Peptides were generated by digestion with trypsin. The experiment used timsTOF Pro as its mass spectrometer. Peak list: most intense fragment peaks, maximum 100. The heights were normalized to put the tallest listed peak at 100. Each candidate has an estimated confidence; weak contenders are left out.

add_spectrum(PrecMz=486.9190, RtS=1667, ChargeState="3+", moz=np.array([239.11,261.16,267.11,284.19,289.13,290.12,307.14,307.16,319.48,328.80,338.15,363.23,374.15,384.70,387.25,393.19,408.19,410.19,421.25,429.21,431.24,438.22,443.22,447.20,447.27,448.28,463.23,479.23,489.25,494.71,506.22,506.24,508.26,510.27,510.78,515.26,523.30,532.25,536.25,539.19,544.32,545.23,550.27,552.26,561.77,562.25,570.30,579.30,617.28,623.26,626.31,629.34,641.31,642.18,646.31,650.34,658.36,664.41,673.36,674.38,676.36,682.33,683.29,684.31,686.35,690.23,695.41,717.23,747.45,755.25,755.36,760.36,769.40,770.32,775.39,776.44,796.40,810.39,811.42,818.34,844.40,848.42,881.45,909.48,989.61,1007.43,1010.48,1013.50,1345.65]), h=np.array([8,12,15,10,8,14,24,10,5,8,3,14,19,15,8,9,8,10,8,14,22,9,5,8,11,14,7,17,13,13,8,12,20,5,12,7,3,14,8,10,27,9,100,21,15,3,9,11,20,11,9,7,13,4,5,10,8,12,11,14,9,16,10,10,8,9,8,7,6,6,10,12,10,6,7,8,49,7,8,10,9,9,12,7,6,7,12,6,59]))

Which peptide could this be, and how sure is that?
1. LPTHEAFIAATC(cam)K (confident)

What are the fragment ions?
- 550.27: y5
- 1345.65: y12
- 796.40: b7
- 307.14: y2
- 431.24: b4-H2O
- 479.23: y4
- 290.12: y2-NH3
- 532.25: y5-H2O
- 881.45: y8
- 1010.48: y9
- 536.25: internal-PTHEA
- 408.19: y3
- 289.13: y2-H2O
- 909.48: b8